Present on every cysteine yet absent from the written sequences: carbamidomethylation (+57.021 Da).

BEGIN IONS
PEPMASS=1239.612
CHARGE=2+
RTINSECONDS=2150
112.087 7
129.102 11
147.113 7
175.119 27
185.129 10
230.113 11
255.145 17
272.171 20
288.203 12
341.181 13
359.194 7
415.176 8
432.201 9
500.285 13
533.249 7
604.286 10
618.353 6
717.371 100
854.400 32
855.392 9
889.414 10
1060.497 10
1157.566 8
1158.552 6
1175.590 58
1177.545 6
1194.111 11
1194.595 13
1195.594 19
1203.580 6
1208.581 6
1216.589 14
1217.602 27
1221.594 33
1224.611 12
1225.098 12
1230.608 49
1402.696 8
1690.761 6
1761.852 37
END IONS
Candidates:
  AISSIGLECQSVTSRGDLATCPR, probable
Modified residues: only the fixed ones | Molecular formula: C100H172N32O37S2 | Bond coverage: 10 of 22 | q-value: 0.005 | Stretches of unproven order: A1-I2, I5-E8, C9-R15, G16-D17
Matched peaks:
175.119 → y1
272.171 → y2
432.201 → y3
533.249 → y4
604.286 → y5
717.371 → y6
889.414 → y8
854.400 → y15++
185.129 → b2
359.194 → b4
1761.852 → b17
255.145 → y2-NH3
415.176 → y3-NH3
1690.761 → y15-NH3
341.181 → b4-H2O
1230.608 → prec-H2O++
112.087 → Imm-R-NH3

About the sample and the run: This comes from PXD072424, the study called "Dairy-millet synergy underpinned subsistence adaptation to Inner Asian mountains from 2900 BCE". Derived from Homo sapiens. The enzyme used for digestion was trypsin. Acquisition was done on Q Exactive HF.